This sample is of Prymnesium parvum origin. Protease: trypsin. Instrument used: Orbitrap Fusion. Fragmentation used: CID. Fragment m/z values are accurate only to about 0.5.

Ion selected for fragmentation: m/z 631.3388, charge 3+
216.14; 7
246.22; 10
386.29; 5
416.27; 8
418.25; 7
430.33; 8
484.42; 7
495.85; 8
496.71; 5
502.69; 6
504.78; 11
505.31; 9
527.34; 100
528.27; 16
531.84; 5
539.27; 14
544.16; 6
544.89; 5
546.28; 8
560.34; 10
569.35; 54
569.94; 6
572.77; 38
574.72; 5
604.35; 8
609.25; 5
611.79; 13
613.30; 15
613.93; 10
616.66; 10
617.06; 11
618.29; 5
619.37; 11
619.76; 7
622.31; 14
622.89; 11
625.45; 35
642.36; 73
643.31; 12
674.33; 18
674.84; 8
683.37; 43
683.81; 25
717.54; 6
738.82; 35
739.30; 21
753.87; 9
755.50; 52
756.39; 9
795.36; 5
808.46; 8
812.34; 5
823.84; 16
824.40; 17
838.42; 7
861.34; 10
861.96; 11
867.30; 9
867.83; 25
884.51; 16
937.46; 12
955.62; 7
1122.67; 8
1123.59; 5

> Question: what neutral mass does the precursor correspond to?
1890.995 Da, the result of (m/z minus 1.00728) times 3.

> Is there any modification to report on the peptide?
Negative.

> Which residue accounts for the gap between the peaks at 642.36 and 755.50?
The peaks are 113.14 apart, matching leucine or isoleucine (L/I) with residue mass 113.08.

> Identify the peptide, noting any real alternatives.
VASKPPEVEAELDPALAR, probability 99%

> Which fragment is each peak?
y2 (246.22) | b4 (386.29) | y4 (430.33) | b10-H2O++ (495.85) | b10++ (504.78) | y5 (527.34) | y5 isotope (528.27) | b11-H2O++ (560.34) | b11++ (569.35) | b12-H2O++ (617.06) | p-H2O+++ (625.45) | y6 (642.36) | y6 isotope (643.31) | b13-H2O++ (674.33) | b13++ (683.37) | y14++ (753.87) | y7 (755.50) | y7 isotope (756.39) | b8 (808.46) | b16++ (824.40) | y16++ (861.34) | y8 (884.51) | b9 (937.46) | y9 (955.62)

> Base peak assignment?
m/z 527.34 is y5: the last 5 residues (PALAR), charge 1+.

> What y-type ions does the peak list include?
y2, y4, y5, y6, y7, y8, y9, y14 and y16.

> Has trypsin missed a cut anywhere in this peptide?
No, none.